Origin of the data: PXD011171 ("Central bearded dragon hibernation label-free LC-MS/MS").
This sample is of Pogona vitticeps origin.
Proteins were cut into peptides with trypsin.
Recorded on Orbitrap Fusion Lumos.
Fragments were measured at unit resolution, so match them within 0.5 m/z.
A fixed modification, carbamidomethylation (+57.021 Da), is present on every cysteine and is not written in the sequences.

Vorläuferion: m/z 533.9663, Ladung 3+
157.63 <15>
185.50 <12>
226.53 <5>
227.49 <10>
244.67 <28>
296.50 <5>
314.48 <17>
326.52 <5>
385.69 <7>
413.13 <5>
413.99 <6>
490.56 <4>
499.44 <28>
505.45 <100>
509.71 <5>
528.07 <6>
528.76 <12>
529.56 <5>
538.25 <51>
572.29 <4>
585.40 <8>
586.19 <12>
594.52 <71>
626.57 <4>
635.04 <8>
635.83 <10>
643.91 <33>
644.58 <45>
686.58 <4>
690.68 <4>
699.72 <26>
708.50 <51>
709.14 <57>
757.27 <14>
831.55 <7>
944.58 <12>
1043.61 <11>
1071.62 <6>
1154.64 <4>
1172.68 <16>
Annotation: 509.71 = y10²⁺; 538.25 = y11²⁺; 594.52 = y12²⁺; 643.91 = y13²⁺; 708.50 = y14²⁺; 757.27 = y15²⁺; 505.45 = y15³⁺; 185.50 = b2; 314.48 = b3; 1071.62 = b11; 226.53 = y2-H2O; 227.49 = y2-NH3; 635.04 = y13-H2O²⁺; 699.72 = y14-H2O²⁺; 296.50 = b3-H2O; 626.57 = a7
Best match: SPEVLGARGFGIATPK, 99%
PTMs: none
Calculated monoisotopic mass: 1598.8780 Da
Precursor error: -0.6 ppm
Explained intensity: 57%
Bonds covered: 7 of 15
Taxon: Pogona vitticeps